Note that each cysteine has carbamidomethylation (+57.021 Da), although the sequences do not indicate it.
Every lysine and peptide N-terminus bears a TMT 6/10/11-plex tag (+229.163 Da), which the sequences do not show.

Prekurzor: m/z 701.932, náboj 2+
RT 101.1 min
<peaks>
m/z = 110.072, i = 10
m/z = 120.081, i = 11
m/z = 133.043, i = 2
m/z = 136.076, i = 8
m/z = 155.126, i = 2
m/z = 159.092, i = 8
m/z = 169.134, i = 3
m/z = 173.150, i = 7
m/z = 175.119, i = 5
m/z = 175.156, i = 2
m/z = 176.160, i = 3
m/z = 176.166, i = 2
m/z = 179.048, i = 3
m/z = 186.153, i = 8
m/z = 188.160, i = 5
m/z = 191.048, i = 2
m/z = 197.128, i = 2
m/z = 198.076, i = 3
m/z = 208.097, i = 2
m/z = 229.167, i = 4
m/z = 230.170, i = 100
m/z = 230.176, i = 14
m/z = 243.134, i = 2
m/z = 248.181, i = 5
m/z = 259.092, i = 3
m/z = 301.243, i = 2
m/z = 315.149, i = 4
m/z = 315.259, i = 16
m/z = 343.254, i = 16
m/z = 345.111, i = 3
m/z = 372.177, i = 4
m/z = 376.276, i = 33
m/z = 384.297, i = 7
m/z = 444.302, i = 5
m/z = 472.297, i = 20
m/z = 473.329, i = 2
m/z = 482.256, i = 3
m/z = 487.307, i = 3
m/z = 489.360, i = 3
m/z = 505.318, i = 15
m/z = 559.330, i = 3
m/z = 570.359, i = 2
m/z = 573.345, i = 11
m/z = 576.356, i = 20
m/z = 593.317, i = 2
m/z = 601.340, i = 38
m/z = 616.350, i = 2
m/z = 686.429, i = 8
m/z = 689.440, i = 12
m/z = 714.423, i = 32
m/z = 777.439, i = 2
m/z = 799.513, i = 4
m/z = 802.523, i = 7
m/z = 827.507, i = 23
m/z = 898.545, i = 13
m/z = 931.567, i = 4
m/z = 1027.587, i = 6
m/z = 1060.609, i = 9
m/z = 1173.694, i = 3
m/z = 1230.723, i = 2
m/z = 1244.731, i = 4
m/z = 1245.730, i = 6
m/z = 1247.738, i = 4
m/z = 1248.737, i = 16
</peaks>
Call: IEELLAEK
Certainty: almost certain, 99%
Modified residues: only the fixed ones
Theoretical neutral mass: 1401.8485 Da
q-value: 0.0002
Protein match: NEDD8-activating enzyme E1 catalytic subunit (UBA3, Q8TBC4)
Position in protein: 14-21
Peak labels: 230.170 is cleaved tag; 243.134 is int. EL; 259.092 is int. EE; 315.259 is a(1); 343.254 is b(1); 372.177 is int. EEL; 376.276 is y(1); 444.302 is a(2); 472.297 is b(2); 487.307 is y(2)-H2O; 505.318 is y(2); 559.330 is y(3)-NH3; 573.345 is a(3); 576.356 is y(3); 601.340 is b(3); 686.429 is a(4); 689.440 is y(4); 714.423 is b(4); 799.513 is a(5); 802.523 is y(5); 827.507 is b(5); 898.545 is b(6); 931.567 is y(6); 1027.587 is b(7); 1060.609 is y(7)

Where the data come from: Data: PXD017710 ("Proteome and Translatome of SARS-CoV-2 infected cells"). The sample is from Homo sapiens. Sample conditions: run type: fraction series; material: cells; fraction: 4. Protease for the digest: trypsin. For these measurements the instrument was Q Exactive HF and fragmentation was done by HCD.